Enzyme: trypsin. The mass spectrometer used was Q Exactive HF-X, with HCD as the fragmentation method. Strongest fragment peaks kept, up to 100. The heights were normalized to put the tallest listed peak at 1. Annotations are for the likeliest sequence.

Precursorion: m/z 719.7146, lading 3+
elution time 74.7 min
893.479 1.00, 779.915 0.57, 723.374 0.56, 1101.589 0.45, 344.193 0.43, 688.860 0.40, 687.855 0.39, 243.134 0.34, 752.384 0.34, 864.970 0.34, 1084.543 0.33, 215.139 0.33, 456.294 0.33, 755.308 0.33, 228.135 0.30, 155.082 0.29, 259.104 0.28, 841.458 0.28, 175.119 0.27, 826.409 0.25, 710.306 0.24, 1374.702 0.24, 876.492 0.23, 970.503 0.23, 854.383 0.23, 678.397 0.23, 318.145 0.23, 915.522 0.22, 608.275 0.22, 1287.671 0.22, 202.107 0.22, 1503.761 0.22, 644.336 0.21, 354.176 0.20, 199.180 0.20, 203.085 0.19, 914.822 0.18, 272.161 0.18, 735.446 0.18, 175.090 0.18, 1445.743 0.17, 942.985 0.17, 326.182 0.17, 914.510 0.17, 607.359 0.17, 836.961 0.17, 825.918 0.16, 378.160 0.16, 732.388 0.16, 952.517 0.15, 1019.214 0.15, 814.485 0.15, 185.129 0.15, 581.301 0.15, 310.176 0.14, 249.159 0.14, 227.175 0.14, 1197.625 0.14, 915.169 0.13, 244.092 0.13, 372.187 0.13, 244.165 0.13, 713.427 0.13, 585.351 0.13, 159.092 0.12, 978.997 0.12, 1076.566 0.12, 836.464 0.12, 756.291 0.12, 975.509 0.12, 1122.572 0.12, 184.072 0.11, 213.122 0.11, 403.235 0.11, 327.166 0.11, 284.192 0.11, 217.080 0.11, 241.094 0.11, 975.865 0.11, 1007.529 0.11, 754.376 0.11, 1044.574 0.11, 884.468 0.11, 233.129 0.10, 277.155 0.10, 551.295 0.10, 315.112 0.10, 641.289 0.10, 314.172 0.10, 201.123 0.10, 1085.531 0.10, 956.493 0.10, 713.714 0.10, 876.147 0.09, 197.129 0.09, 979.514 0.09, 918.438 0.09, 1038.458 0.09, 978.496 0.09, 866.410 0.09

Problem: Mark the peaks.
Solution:
  159.092 immonium W
  175.119 y1
  184.072 b3-H2O
  228.135 GGL internal
  241.094 b4-H2O
  259.104 b4
  272.161 LAS internal
  344.193 a5
  354.176 b5-H2O
  372.187 b5
  456.294 y4
  551.295 y10²⁺
  581.301 b8-H2O
  644.336 y11²⁺
  687.855 y12²⁺
  713.427 y6
  713.714 precursor-H2O³⁺
  723.374 y13²⁺
  779.915 y14²⁺
  814.485 y7
  836.464 y15²⁺
  836.961 y15²⁺+i
  864.970 y16²⁺
  884.468 y17-H2O²⁺
  893.479 y17²⁺
  915.522 y8
  956.493 b20²⁺
  1044.574 y9
  1101.589 y10
  1287.671 y11
  1374.702 y12
  1445.743 y13

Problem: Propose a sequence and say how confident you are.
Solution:
- GSGGLGGLLASWGETTKEPIAR, 0.99

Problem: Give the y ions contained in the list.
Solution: y1, y4, y6, y7, y8, y9, y10, y11, y12, y13, y14, y15, y16 and y17.